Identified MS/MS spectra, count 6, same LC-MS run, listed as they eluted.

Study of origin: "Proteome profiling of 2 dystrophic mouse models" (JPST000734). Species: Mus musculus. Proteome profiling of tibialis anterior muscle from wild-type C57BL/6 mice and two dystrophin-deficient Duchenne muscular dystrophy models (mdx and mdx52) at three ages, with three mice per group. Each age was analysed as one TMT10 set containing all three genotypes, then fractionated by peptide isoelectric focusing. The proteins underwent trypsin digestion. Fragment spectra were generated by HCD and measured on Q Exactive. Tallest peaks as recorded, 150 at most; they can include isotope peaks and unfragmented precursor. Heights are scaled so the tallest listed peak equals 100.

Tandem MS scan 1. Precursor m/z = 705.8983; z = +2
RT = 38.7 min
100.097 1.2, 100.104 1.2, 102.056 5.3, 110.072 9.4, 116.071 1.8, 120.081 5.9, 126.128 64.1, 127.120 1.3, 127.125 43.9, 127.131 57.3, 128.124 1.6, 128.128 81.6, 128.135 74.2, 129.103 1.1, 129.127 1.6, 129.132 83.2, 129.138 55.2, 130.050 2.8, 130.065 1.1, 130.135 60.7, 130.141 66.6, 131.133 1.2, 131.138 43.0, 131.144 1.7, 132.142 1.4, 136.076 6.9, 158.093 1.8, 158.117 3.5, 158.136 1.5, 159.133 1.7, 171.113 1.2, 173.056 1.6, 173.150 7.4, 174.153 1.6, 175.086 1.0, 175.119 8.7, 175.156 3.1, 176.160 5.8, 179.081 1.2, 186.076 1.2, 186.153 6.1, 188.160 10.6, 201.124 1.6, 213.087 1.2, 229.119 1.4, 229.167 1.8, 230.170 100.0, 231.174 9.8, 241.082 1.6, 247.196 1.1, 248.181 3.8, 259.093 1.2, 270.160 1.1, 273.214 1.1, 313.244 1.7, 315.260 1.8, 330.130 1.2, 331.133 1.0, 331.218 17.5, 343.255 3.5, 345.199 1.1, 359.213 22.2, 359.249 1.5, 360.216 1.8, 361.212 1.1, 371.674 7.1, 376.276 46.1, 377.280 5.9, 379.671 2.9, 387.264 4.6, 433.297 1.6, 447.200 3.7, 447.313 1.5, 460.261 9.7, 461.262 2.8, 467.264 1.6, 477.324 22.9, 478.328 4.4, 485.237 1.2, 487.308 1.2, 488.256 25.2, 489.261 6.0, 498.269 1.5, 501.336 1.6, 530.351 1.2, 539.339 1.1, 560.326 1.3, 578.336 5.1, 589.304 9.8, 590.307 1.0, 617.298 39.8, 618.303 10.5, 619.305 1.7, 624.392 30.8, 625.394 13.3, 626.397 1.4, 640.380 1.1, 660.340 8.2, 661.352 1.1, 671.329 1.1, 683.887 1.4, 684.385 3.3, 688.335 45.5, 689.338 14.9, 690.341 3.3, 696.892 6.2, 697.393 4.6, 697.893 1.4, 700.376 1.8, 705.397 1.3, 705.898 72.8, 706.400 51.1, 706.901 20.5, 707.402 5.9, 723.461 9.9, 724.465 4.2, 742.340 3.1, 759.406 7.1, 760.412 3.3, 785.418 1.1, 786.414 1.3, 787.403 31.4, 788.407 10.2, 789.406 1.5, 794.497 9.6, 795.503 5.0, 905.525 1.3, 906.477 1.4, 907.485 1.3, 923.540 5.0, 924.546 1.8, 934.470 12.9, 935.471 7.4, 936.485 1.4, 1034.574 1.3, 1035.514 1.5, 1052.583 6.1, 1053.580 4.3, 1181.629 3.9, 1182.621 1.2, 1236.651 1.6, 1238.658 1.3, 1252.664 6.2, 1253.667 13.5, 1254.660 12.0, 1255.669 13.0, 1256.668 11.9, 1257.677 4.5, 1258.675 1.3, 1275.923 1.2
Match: (tmt)-EEEAVFTK(tmt) (firm, 99%)
Fragment ions: 102.06 (immonium E), 120.08 (immonium F), 126.13 (tag reporter), 127.12 (tag reporter), 127.13 (tag reporter), 127.13 (tag reporter), 128.12 (tag reporter), 128.13 (tag reporter), 128.14 (tag reporter), 129.13 (tag reporter), 129.13 (tag reporter), 129.14 (tag reporter), 130.14 (tag reporter), 130.14 (tag reporter), 131.13 (tag reporter), 131.14 (tag reporter), 131.14 (tag reporter), 132.14 (tag reporter iso1), 171.11 (internal AV), 230.17 (tag ion), 231.17 (tag ion iso1), 241.08 (internal EE-H2O), 259.09 (internal EE), 330.13 (internal EEA), 331.22 (a1), 359.21 (b1), 359.25 (y1-NH3), 360.22 (b1 iso1), 376.28 (y1), 377.28 (y1 iso1), 460.26 (a2), 461.26 (a2 iso1), 477.32 (y2), 478.33 (y2 iso1), 488.26 (b2), 489.26 (b2 iso1), 589.30 (a3), 590.31 (a3 iso1), 617.30 (b3), 618.30 (b3 iso1), 619.31 (b3 iso2), 624.39 (y3), 625.39 (y3 iso1), 626.40 (y3 iso2), 660.34 (a4), 688.34 (b4), 689.34 (b4 iso1), 690.34 (b4 iso2), 696.89 (prec-H2O++), 697.39 (prec-H2O++ iso1), 697.89 (prec-H2O++ iso2), 705.90 (prec++), 706.40 (prec++ iso1), 706.90 (prec++ iso2), 707.40 (prec++ iso3), 723.46 (y4), 724.47 (y4 iso1), 759.41 (a5), 760.41 (a5 iso1), 787.40 (b5), 788.41 (b5 iso1), 789.41 (b5 iso2), 794.50 (y5), 795.50 (y5 iso1), 905.53 (y6-H2O), 906.48 (a6), 907.49 (a6 iso1), 923.54 (y6), 924.55 (y6 iso1), 934.47 (b6), 935.47 (b6 iso1), 1034.57 (y7-H2O), 1035.51 (b7), 1052.58 (y7), 1053.58 (y7 iso1)

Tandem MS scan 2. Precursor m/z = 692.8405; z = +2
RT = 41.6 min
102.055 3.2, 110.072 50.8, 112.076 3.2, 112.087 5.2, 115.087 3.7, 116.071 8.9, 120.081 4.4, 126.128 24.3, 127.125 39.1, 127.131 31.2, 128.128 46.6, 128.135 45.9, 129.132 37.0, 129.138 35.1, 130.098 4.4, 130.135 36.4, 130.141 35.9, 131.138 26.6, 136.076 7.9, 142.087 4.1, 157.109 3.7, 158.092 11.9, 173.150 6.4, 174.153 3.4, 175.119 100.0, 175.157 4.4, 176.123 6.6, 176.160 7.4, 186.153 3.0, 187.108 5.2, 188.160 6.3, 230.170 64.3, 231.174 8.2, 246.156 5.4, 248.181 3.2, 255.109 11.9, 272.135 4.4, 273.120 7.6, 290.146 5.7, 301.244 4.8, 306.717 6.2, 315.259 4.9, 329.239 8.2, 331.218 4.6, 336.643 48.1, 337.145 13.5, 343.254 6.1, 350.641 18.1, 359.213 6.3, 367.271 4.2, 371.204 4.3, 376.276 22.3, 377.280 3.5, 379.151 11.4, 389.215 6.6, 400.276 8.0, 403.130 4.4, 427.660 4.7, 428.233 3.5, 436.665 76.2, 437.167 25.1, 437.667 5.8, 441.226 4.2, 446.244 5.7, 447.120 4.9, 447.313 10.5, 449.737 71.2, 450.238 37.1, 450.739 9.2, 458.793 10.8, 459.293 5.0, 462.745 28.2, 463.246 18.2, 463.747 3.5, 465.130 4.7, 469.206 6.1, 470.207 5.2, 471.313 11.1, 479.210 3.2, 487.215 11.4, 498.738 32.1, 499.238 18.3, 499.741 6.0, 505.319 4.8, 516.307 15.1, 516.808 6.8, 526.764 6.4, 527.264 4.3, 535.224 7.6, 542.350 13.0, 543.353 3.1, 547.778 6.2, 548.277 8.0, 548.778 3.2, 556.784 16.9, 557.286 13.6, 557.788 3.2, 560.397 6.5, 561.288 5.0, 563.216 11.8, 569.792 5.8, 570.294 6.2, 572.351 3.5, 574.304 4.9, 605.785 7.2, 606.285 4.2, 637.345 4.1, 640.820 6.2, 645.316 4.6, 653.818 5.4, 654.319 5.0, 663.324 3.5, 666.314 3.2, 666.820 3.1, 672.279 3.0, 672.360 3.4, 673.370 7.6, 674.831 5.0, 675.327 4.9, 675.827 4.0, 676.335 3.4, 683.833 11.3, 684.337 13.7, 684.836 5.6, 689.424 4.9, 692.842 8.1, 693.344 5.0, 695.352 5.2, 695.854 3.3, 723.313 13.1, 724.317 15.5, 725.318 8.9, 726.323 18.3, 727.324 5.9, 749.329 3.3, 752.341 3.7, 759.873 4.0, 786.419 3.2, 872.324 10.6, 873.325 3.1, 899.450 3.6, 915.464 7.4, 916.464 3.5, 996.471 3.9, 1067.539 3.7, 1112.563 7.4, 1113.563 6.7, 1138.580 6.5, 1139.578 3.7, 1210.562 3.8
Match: (tmt)-VAAAFPGDVDR with a calcium ion in place of two protons (+37.947 Da); the site is not settled (good, 90%)
Fragment ions: 112.09 (immonium R-NH3), 120.08 (immonium F), 126.13 (tag reporter), 127.13 (tag reporter), 127.13 (tag reporter), 128.13 (tag reporter), 128.14 (tag reporter), 129.13 (tag reporter), 129.14 (tag reporter), 130.14 (tag reporter), 130.14 (tag reporter), 131.14 (tag reporter), 157.11 (y1-H2O), 158.09 (y1-NH3), 175.12 (y1), 176.12 (y1 iso1), 230.17 (tag ion), 231.17 (tag ion iso1), 272.14 (y2-H2O), 273.12 (y2-NH3), 290.15 (y2), 301.24 (a1), 329.24 (b1), 371.20 (y3-H2O), 389.22 (y3), 400.28 (b2), 471.31 (b3), 542.35 (b4), 543.35 (b4 iso1), 683.83 (prec-H2O++), 684.34 (prec-H2O++ iso1), 684.84 (prec-H2O++ iso2), 689.42 (b5), 692.84 (prec++), 693.34 (prec++ iso1), 996.47 (b8), 1210.56 (b10)

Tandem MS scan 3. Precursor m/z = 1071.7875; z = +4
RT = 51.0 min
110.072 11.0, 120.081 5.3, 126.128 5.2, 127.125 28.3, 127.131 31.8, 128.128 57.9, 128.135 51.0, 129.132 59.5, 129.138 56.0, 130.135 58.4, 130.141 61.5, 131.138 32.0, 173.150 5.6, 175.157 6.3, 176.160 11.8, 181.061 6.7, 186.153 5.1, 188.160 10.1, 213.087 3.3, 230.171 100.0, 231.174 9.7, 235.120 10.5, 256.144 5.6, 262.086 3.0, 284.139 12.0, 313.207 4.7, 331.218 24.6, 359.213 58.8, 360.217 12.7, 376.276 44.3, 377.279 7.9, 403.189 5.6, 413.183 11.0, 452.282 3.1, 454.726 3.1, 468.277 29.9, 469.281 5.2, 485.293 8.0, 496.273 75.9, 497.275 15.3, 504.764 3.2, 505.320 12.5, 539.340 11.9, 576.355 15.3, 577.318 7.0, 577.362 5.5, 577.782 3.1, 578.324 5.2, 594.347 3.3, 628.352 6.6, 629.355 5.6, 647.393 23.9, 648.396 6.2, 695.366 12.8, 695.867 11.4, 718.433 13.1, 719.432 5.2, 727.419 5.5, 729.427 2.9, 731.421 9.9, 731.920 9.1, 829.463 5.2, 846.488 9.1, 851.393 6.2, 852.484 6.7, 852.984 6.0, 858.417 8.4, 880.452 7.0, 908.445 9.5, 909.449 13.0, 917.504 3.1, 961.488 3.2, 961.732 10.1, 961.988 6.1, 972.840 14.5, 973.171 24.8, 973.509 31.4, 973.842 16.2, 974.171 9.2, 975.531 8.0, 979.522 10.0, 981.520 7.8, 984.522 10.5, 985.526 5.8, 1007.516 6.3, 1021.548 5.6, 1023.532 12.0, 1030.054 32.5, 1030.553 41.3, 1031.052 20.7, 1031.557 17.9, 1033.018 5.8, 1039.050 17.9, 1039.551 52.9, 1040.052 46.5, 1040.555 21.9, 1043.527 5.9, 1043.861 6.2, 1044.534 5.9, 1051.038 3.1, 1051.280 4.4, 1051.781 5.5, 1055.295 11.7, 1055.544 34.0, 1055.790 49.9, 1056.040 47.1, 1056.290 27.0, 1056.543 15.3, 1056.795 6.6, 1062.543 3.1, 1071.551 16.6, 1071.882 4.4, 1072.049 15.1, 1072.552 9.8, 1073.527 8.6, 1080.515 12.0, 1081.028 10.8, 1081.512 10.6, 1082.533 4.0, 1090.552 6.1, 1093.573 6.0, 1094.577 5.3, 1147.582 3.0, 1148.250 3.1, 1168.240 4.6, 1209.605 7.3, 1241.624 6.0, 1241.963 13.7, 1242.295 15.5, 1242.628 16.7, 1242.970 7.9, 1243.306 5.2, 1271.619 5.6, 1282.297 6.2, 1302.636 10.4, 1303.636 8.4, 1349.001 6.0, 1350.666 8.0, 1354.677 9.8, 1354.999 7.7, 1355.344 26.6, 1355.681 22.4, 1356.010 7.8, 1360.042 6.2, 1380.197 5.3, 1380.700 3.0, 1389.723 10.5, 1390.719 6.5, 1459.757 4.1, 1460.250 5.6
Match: (tmt)-EHPWEVM(ox)PDLYFYRDPEEIEK(tmt)EEQAAAEK(tmt) at M+2 (good, 95%)
Fragment ions: 110.07 (immonium H), 120.08 (immonium F), 126.13 (tag reporter), 127.13 (tag reporter), 127.13 (tag reporter), 128.13 (tag reporter), 128.14 (tag reporter), 129.13 (tag reporter), 129.14 (tag reporter), 130.14 (tag reporter), 130.14 (tag reporter), 131.14 (tag reporter), 230.17 (tag ion), 231.17 (tag ion iso1), 331.22 (a1), 359.21 (b1), 360.22 (b1 iso1), 376.28 (y1), 377.28 (y1 iso1), 413.18 (internal PWE), 454.73 (b5++), 468.28 (a2), 469.28 (a2 iso1), 496.27 (b2), 497.28 (b2 iso1), 505.32 (y2), 576.36 (y3), 577.36 (y3 iso1), 577.78 (b7++), 647.39 (y4), 648.40 (y4 iso1), 718.43 (y5), 719.43 (y5 iso1), 731.42 (y9++), 731.92 (y9++ iso1), 829.46 (y6-NH3), 846.49 (y6), 852.48 (y11++), 852.98 (y11++ iso1), 880.45 (a5), 908.45 (b5), 909.45 (b5 iso1), 972.84 (y20+++), 973.17 (y20+++ iso1), 973.51 (y20+++ iso2), 973.84 (y20+++ iso3), 975.53 (y7), 979.52 (a6), 981.52 (y13++), 1007.52 (b6), 1021.55 (y14-NH3++), 1030.05 (y14++), 1030.55 (y14++ iso1), 1031.05 (y14++ iso2), 1031.56 (y14++ iso3), 1043.53 (y22+++), 1043.86 (y22+++ iso1), 1055.30 (prec-CH4SO++++), 1055.54 (prec-CH4SO++++ iso1), 1055.79 (prec-CH4SO++++ iso2), 1056.04 (prec-CH4SO++++ iso3), 1090.55 (b7-CH4SO), 1302.64 (b9-CH4SO), 1303.64 (b9-CH4SO iso1)

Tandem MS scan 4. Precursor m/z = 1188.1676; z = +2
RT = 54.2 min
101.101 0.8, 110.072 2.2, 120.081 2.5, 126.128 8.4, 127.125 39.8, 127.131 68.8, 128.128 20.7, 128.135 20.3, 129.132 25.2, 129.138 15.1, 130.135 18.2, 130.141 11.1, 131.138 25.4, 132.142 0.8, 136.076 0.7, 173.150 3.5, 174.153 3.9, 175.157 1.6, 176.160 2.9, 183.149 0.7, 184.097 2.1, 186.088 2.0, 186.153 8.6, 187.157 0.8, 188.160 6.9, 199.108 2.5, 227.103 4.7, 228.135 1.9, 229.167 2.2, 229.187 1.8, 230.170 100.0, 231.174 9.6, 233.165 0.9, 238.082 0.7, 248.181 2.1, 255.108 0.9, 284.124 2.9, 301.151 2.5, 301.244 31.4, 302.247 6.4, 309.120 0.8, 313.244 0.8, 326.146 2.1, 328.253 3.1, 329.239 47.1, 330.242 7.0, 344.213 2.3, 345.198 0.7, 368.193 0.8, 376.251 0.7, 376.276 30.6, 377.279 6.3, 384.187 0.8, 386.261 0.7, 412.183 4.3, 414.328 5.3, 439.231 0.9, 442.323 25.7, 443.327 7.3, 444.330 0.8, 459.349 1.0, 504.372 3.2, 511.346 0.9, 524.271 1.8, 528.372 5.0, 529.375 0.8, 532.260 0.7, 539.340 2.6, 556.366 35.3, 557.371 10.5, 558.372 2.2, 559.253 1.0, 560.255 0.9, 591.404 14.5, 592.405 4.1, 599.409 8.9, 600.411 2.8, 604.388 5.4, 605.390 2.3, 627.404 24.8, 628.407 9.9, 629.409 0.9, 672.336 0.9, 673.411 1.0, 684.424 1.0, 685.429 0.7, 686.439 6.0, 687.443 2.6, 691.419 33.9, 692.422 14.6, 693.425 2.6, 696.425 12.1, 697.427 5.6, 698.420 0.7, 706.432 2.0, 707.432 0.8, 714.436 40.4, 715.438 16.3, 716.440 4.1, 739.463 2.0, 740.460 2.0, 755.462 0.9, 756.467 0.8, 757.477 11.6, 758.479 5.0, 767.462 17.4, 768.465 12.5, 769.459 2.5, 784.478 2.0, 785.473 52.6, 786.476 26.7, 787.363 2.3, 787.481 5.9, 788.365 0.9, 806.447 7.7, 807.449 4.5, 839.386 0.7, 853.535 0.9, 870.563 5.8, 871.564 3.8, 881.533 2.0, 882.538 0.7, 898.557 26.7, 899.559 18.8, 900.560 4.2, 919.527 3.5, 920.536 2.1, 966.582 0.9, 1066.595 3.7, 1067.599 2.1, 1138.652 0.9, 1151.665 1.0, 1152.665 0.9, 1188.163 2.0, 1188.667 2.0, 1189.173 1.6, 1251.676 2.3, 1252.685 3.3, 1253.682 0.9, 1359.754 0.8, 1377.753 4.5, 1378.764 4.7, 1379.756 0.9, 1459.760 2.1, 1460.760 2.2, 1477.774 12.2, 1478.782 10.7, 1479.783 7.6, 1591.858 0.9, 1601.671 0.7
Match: (tmt)-VLNASAIPEGQFIDSK(succ)K(tmt) (good, 90%)
Fragment ions: 120.08 (immonium F), 126.13 (tag reporter), 127.13 (tag reporter), 127.13 (tag reporter), 128.13 (tag reporter), 128.14 (tag reporter), 129.13 (tag reporter), 129.14 (tag reporter), 130.14 (tag reporter), 130.14 (tag reporter), 131.14 (tag reporter), 132.14 (tag reporter iso1), 186.09 (internal NA), 199.11 (internal PE-CO), 227.10 (internal PE), 228.14 (internal LN), 230.17 (tag ion), 231.17 (tag ion iso1), 284.12 (internal PEG), 301.24 (a1), 302.25 (a1 iso1), 329.24 (b1), 330.24 (b1 iso1), 376.28 (y1), 377.28 (y1 iso1), 412.18 (internal PEGQ), 414.33 (a2), 442.32 (b2), 443.33 (b2 iso1), 444.33 (b2 iso2), 528.37 (a3), 529.38 (a3 iso1), 539.34 (b3-NH3), 556.37 (b3), 557.37 (b3 iso1), 558.37 (b3 iso2), 559.25 (internal PEGQF), 599.41 (a4), 600.41 (a4 iso1), 604.39 (y2), 605.39 (y2 iso1), 627.40 (b4), 628.41 (b4 iso1), 629.41 (b4 iso2), 672.34 (internal PEGQFI), 673.41 (y3-H2O), 686.44 (a5), 687.44 (a5 iso1), 691.42 (y3), 692.42 (y3 iso1), 693.43 (y3 iso2), 696.43 (b5-H2O), 697.43 (b5-H2O iso1), 714.44 (b5), 715.44 (b5 iso1), 716.44 (b5 iso2), 757.48 (a6), 758.48 (a6 iso1), 767.46 (b6-H2O), 768.47 (b6-H2O iso1), 785.47 (b6), 786.48 (b6 iso1), 787.48 (b6 iso2), 806.45 (y4), 807.45 (y4 iso1), 870.56 (a7), 871.56 (a7 iso1), 881.53 (b7-NH3), 882.54 (b7-NH3 iso1), 898.56 (b7), 899.56 (b7 iso1), 900.56 (b7 iso2), 919.53 (y5), 920.54 (y5 iso1), 1066.60 (y6), 1067.60 (y6 iso1), 1188.16 (prec++), 1188.67 (prec++ iso1), 1189.17 (prec++ iso2), 1251.68 (y8), 1252.69 (y8 iso1), 1253.68 (y8 iso2), 1459.76 (y10-H2O), 1460.76 (y10-NH3), 1477.77 (y10), 1478.78 (y10 iso1), 1479.78 (y10 iso2)

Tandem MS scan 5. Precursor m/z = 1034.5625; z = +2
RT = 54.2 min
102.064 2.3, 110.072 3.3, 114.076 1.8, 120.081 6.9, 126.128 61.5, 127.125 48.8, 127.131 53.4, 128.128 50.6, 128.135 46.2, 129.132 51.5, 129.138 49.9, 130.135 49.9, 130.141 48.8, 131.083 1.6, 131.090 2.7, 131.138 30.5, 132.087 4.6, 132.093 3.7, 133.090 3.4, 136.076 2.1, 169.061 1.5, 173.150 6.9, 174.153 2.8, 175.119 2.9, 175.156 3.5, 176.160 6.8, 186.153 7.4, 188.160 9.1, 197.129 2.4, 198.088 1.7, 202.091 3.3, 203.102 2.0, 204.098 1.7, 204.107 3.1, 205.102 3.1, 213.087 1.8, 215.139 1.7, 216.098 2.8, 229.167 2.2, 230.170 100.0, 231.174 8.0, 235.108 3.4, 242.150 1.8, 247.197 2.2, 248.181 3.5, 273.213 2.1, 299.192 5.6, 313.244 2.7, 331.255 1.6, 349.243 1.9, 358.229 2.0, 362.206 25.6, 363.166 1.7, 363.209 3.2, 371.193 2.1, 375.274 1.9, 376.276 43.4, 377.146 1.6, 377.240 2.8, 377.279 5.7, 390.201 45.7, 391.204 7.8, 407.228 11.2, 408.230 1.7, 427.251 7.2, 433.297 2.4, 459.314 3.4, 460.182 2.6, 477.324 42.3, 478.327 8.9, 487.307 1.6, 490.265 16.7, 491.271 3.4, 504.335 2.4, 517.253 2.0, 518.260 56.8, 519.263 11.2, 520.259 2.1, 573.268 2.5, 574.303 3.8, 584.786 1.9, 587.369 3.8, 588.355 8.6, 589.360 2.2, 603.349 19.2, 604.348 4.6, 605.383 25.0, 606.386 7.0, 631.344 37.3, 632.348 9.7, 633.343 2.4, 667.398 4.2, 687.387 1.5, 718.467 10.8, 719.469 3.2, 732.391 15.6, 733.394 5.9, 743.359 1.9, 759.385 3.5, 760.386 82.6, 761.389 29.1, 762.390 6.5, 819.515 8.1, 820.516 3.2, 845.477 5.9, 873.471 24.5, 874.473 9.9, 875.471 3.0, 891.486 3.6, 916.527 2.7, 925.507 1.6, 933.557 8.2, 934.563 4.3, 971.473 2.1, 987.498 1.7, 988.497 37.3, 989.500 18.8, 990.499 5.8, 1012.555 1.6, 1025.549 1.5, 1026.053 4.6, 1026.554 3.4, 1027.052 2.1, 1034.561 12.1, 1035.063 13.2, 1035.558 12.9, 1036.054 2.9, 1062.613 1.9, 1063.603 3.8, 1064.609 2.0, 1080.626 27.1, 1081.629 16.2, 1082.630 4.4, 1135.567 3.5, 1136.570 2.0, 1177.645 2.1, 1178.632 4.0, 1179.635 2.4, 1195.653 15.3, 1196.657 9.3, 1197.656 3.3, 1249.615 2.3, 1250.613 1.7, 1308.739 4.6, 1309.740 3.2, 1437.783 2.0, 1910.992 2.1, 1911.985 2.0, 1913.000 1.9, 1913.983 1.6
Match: (tmt)-C(cam)QLEIN(deam)FNTLQTK(tmt) (firm, 99%)
Fragment ions: 120.08 (immonium F), 126.13 (tag reporter), 127.13 (tag reporter), 127.13 (tag reporter), 128.13 (tag reporter), 128.14 (tag reporter), 129.13 (tag reporter), 129.14 (tag reporter), 130.14 (tag reporter), 130.14 (tag reporter), 131.14 (tag reporter), 197.13 (internal TL-H2O), 198.09 (internal NT-H2O), 215.14 (internal TL), 216.10 (internal NT), 230.17 (tag ion), 231.17 (tag ion iso1), 242.15 (internal QL), 362.21 (a1), 363.17 (internal FNT), 363.21 (a1 iso1), 371.19 (internal QLE), 376.28 (y1), 377.15 (internal N(deam)FN), 377.28 (y1 iso1), 390.20 (b1), 391.20 (b1 iso1), 459.31 (y2-H2O), 477.32 (y2), 478.33 (y2 iso1), 490.27 (a2), 491.27 (a2 iso1), 518.26 (b2), 519.26 (b2 iso1), 587.37 (y3-H2O), 588.36 (y3-NH3), 589.36 (y3-NH3 iso1), 603.35 (a3), 604.35 (a3 iso1), 605.38 (y3), 606.39 (y3 iso1), 631.34 (b3), 632.35 (b3 iso1), 718.47 (y4), 719.47 (y4 iso1), 732.39 (a4), 733.39 (a4 iso1), 743.36 (b4-NH3), 760.39 (b4), 761.39 (b4 iso1), 762.39 (b4 iso2), 819.52 (y5), 820.52 (y5 iso1), 845.48 (a5), 873.47 (b5), 874.47 (b5 iso1), 875.47 (b5 iso2), 916.53 (y6-NH3), 933.56 (y6), 934.56 (y6 iso1), 971.47 (b6-NH3), 988.50 (b6), 989.50 (b6 iso1), 990.50 (b6 iso2), 1025.55 (prec-H2O++), 1026.05 (prec-NH3++), 1026.55 (prec-NH3++ iso1), 1027.05 (prec-NH3++ iso2), 1034.56 (prec++), 1035.06 (prec++ iso1), 1035.56 (prec++ iso2), 1036.05 (prec++ iso3), 1062.61 (y7-H2O), 1063.60 (y7-NH3), 1064.61 (y7-NH3 iso1), 1080.63 (y7), 1081.63 (y7 iso1), 1082.63 (y7 iso2), 1135.57 (b7), 1136.57 (b7 iso1), 1177.65 (y8-H2O), 1178.63 (y8-NH3), 1179.64 (y8-NH3 iso1), 1195.65 (y8), 1196.66 (y8 iso1), 1197.66 (y8 iso2), 1249.62 (b8), 1250.61 (b8 iso1), 1308.74 (y9), 1309.74 (y9 iso1), 1437.78 (y10)

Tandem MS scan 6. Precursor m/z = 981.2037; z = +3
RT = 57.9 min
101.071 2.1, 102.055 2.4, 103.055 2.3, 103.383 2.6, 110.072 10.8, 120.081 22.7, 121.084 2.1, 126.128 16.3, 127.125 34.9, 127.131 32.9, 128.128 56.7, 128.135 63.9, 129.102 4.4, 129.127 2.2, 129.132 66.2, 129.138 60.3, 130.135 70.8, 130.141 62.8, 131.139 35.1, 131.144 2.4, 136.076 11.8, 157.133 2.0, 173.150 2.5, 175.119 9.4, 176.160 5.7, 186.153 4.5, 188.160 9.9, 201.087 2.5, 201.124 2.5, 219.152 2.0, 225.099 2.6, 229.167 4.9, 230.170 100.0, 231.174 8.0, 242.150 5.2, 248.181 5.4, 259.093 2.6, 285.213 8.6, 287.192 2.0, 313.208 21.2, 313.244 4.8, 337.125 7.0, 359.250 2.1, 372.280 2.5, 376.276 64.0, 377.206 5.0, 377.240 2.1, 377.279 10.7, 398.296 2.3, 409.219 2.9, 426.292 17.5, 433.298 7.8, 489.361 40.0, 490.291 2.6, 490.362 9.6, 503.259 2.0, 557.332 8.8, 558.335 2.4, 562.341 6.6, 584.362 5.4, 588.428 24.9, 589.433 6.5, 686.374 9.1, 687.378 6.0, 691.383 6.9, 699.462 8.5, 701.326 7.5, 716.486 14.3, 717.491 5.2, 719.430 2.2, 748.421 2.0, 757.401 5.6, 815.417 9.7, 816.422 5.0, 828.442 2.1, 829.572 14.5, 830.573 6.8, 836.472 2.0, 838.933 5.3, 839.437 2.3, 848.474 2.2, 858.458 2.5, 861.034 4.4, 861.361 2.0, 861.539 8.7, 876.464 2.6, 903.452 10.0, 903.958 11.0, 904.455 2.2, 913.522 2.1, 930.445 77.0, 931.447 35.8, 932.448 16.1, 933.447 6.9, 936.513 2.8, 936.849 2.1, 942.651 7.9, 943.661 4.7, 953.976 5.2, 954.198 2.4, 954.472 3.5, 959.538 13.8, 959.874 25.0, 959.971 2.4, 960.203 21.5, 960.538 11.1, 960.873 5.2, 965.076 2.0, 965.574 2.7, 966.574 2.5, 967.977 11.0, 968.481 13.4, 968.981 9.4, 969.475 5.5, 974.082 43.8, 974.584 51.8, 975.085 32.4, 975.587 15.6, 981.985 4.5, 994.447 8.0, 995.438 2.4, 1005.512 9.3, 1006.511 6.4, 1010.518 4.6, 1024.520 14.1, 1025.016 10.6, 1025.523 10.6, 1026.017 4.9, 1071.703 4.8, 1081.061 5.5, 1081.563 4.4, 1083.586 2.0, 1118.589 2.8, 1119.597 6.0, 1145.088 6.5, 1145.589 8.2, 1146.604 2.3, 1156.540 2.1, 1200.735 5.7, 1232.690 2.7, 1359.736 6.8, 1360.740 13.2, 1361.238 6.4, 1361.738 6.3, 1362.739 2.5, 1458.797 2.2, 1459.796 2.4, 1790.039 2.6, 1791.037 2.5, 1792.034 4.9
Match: (tmt)-M(ox)LMEEDPEK(tmt)YEELLQVIK(tmt) at M+1 (firm, 99%)
Fragment ions: 101.07 (immonium Q), 102.06 (immonium E), 126.13 (tag reporter), 127.13 (tag reporter), 127.13 (tag reporter), 128.13 (tag reporter), 128.14 (tag reporter), 129.13 (tag reporter), 129.13 (tag reporter), 129.14 (tag reporter), 130.14 (tag reporter), 130.14 (tag reporter), 131.14 (tag reporter), 131.14 (tag reporter), 136.08 (immonium Y), 230.17 (tag ion), 231.17 (tag ion iso1), 359.25 (y1-NH3), 376.28 (y1), 377.21 (b1), 377.28 (y1 iso1), 426.29 (b2-CH4SO), 489.36 (y2), 490.29 (b2), 490.36 (y2 iso1), 557.33 (b3-CH4SO), 558.34 (b3-CH4SO iso1), 584.36 (internal PEK(tmt)), 588.43 (y3), 589.43 (y3 iso1), 686.37 (b4-CH4SO), 687.38 (b4-CH4SO iso1), 699.46 (y4-NH3), 716.49 (y4), 717.49 (y4 iso1), 815.42 (b5-CH4SO), 816.42 (b5-CH4SO iso1), 829.57 (y5), 830.57 (y5 iso1), 861.03 (y10++), 861.54 (y10++ iso1), 876.46 (internal PEK(tmt)YE), 930.45 (b6-CH4SO), 931.45 (b6-CH4SO iso1), 932.45 (b6-CH4SO iso2), 933.45 (b6-CH4SO iso3), 942.65 (y6), 943.66 (y6 iso1), 959.54 (prec-CH4SO+++), 959.87 (prec-CH4SO+++ iso1), 960.20 (prec-CH4SO+++ iso2), 960.54 (prec-CH4SO+++ iso3), 965.08 (y12-H2O++), 965.57 (y12-NH3++), 974.08 (y12++), 974.58 (y12++ iso1), 975.09 (y12++ iso2), 975.59 (y12++ iso3), 994.45 (b6), 1005.51 (internal PEK(tmt)YEE), 1006.51 (internal PEK(tmt)YEE iso1), 1071.70 (y7), 1156.54 (b8-CH4SO), 1200.74 (y8)